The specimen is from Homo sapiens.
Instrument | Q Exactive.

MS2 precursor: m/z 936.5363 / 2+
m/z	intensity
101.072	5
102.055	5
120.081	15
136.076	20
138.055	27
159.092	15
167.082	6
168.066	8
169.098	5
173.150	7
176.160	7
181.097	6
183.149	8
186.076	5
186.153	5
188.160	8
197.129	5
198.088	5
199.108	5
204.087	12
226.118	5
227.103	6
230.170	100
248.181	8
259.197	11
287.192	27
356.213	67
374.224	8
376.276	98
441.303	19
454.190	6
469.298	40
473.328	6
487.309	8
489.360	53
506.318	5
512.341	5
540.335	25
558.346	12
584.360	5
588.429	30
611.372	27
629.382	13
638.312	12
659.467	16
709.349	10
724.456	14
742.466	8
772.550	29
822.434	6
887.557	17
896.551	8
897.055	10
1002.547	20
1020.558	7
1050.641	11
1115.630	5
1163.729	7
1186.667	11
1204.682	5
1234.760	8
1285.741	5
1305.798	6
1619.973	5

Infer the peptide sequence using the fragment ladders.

Given a precursor m/z of 936.5363 and a charge of 2+, the neutral mass equals 1871.058 Da.

y ions in order from the C-terminus, measured from water plus a proton (19.018):
y1 376.276: +357.258 = K(+229.16)
y2 489.360: +113.084 = L/I
y3 588.429: +99.069 = V
y4 659.467: +71.038 = A
y5 772.550: +113.083 = L/I
y7 1050.641: +278.091 = perhaps D + Y, or F + M, or M + M(+15.99) (order unknown)
y8 1163.729: +113.088 = L/I
y9 1234.760: +71.031 = A
y10 1305.798: +71.038 = A
From the end of the y ladder to the whole peptide (MH+): 566.27 = an open gap

In the b series, reading runs from the N-terminus and begins at a proton (1.007):
b1 287.192: +286.185 = G with the terminal +229.16
b2 454.190: +166.998 = S(+79.97)
b4 638.312: +184.122 = perhaps A + L/I (order unknown)
b5 709.349: +71.037 = A
b6 822.434: +113.085 = L/I

Between the cleavages of b 454.190 and y 1305.798, by the precursor mass: 113.08 = L/I

These singly charged ions give only part of the sequence: [+229.1629]-GS[+79.9663]LAAL[278.091 Da]LAVLK[+229.1629]. L = Leu or Ile.

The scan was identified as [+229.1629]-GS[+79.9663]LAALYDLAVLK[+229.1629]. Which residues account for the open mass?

YD accounts for the 278.091 gap (calc. 278.090).
Its calculated mass is 1871.057 Da, and the precursor gives 1871.058.

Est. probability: 0.99
Fragment annotation: 376.276 = y1 | 489.360 = y2 | 588.429 = y3 | 659.467 = y4 | 772.550 = y5 | 1050.641 = y7 | 1163.729 = y8 | 1234.760 = y9 | 1305.798 = y10 | 287.192 = b1 | 454.190 = b2 | 638.312 = b4 | 709.349 = b5 | 822.434 = b6 | 356.213 = b2-H3PO4 | 469.298 = b3-H3PO4 | 540.335 = b4-H3PO4 | 611.372 = b5-H3PO4 | 724.456 = b6-H3PO4 | 1002.547 = b8-H3PO4 | 1115.630 = b9-H3PO4 | 1186.667 = b10-H3PO4 | 1285.741 = b11-H3PO4 | 259.197 = a1 | 136.076 = imm. Y | 230.170 = cleaved tag